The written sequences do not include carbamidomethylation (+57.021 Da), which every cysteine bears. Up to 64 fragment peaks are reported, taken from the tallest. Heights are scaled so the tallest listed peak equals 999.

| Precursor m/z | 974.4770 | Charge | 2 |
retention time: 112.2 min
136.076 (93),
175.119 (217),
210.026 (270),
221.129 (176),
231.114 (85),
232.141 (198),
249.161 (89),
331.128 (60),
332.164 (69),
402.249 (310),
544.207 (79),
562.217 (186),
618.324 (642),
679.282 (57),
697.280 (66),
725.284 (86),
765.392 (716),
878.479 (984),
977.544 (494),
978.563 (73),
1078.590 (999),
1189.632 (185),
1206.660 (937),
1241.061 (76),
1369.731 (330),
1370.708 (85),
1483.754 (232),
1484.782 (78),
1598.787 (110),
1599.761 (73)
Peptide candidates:
1. FTTDNYQTVLFSEGIGR | 99%
Monoisotopic mass: 1946.9374 Da; Neutral mass: 1946.939 Da
Annotation:
1078.590 → y10
878.479 → y8
1206.660 → y11
765.392 → y7
618.324 → y6
977.544 → y9
1369.731 → y12
402.249 → y4
1483.754 → y13
175.119 → y1
232.141 → y2
562.217 → b5-NH3
1189.632 → y11-NH3
221.129 → a2
1598.787 → y14
136.076 → Y immonium
725.284 → b6-NH3
231.114 → b2-H2O
332.164 → b3-H2O
331.128 → internal-TDN

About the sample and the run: Enzyme used for proteolysis: trypsin. Acquired on Q Exactive.